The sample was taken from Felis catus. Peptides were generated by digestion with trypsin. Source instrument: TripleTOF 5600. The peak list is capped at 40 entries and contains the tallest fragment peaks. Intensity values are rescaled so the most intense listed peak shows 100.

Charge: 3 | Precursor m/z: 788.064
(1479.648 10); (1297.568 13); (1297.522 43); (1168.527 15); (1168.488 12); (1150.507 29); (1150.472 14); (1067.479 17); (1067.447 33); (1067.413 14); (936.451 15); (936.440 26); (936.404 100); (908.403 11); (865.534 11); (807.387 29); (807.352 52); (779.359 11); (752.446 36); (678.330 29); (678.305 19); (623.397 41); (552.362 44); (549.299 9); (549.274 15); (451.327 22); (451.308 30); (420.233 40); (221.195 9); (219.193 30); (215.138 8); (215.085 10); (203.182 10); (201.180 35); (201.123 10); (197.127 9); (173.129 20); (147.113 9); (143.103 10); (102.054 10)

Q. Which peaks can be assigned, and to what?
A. y1 +K[+304.2054] = 451.327; y2 +T = 552.362; y3 +A = 623.397; y4 +E = 752.446; y5 +L = 865.534; b1 +[+304.2054]-D = 420.233; b2 +E = 549.274; b3 +E = 678.330; b4 +E = 807.352; b5 +E = 936.404; b6 +M = 1067.447; b7 +T = 1168.488; b8 +E = 1297.522; b7-H2O = 1150.472; b10-H2O = 1479.648; IS-CO internal = 173.129; IS internal = 201.123; immonium E = 102.054

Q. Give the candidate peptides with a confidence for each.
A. [+304.2054]-DEEEEMTEISLEATK[+304.2054]
ID confidence: 0.99
Alternatives: none

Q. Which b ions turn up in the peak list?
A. b1, b2, b3, b4, b5, b6, b7 and b8.